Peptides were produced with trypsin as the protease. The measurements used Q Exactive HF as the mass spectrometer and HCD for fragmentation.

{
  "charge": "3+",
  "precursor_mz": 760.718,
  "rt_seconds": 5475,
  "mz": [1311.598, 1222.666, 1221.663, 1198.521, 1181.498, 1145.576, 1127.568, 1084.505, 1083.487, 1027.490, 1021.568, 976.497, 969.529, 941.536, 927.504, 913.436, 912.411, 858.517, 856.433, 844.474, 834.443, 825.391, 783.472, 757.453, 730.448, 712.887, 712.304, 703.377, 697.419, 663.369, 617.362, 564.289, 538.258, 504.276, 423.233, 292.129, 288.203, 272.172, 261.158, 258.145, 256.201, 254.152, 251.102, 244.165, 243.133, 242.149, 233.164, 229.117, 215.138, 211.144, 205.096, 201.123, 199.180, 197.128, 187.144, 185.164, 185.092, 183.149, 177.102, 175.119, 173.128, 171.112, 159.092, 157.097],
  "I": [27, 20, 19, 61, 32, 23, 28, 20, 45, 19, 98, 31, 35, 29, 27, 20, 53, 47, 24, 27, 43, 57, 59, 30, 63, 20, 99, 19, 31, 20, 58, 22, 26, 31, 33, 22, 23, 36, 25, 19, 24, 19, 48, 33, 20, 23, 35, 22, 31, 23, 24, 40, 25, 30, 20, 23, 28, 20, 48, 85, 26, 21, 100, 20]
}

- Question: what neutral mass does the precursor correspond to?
  In daltons, 2279.132, from (m/z − 1.00728) × 3.

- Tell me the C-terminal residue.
  Arginine [R].

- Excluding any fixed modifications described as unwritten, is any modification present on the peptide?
  Yes; propionamide on C15.

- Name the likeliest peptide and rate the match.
  GLKLEELWLDGNSLC[Propionamide]DTFR
Confidence: confident, 99%
Runners-up: nothing close

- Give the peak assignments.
  y(1) +R at 175.12 | y(3) +TF at 423.23 | y(4) +D at 538.26 | y(5) +C[Propionamide] at 712.30 | y(6) +L at 825.39 | y(7) +S at 912.41 | y(9) +GN at 1083.49 | y(10) +D at 1198.52 | y(11) +L at 1311.60 | b(2) +GL at 171.11 | b(7) at 783.47 | b(8) +W at 969.53 | y(10)-NH3 at 1181.50 | a(8) at 941.54 | Imm-W at 159.09